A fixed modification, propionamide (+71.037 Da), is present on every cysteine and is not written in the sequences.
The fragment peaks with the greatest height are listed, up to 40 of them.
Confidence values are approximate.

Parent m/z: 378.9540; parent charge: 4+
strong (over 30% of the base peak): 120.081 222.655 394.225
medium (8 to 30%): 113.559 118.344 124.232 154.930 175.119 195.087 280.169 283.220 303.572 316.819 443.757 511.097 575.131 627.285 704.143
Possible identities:
1. GHVADFVLDDLRR (99%)
PTMs: none
Elemental formula: C66H105N21O20
Error: +1.6 ppm
Explained intensity: 68%
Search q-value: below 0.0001
Protein match: Ketohexokinase (Fructokinase) (KHK, Q0II75)
Location: 66-78
Species: Bos taurus
Measured neutral mass: 1511.787 Da
Order not shown by the fragments: G1-H2, V3-F6, L8-D9, L11-R12
Fragment matches:
- 120.081: imm. F
- 175.119: y1
- 195.087: b2
- 222.655: y3^2
- 280.169: y4^2
- 394.225: y6^2
- 443.757: y7^2
- 627.285: b6

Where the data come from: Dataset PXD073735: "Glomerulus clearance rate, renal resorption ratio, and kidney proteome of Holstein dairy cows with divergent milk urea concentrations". The biological source of the sample is Bos taurus. Sample conditions: strain: German Holstein; material: kidney cortex and medulla; medium: total mixed ration, 15% crude protein. For digestion, trypsin was used. Measured on Q Exactive HF.